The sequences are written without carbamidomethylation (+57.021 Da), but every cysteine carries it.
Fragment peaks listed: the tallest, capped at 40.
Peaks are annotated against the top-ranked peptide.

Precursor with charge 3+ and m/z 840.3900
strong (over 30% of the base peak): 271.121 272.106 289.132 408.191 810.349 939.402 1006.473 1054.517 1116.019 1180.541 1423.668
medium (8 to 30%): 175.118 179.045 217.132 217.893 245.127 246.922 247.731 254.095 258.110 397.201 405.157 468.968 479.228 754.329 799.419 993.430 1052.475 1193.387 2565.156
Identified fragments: y1 +R (175.12) | y7 (810.35) | y8 +E (939.40) | y9 +L (1052.48) | y11 +GA (1180.54) | y13 +DK (1423.67) | b2 +KC (289.13) | b2-H2O (271.12) | b2-NH3 (272.11) | PF-CO internal (217.13) | PF internal (245.13) | EQ internal (258.11) | CPF internal (405.16) | PFY internal (408.19) | PFYA internal (479.23)
Top candidate: KCPFYAAEQDKGALEGSSCPFR via the M+1 peak
Posterior probability: 0.90
Bonds covered: 7 of 21 | From protein: Heme oxygenase 2 (HMOX2, P30519) | Organism: Homo sapiens | Observed mass: 2518.148 Da (M+1 peak)

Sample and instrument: Sample organism: Homo sapiens. Sample conditions: material: cultured cells; fraction: HILIC fraction 13. The digestion used trypsin. Fragmentation was carried out by HCD.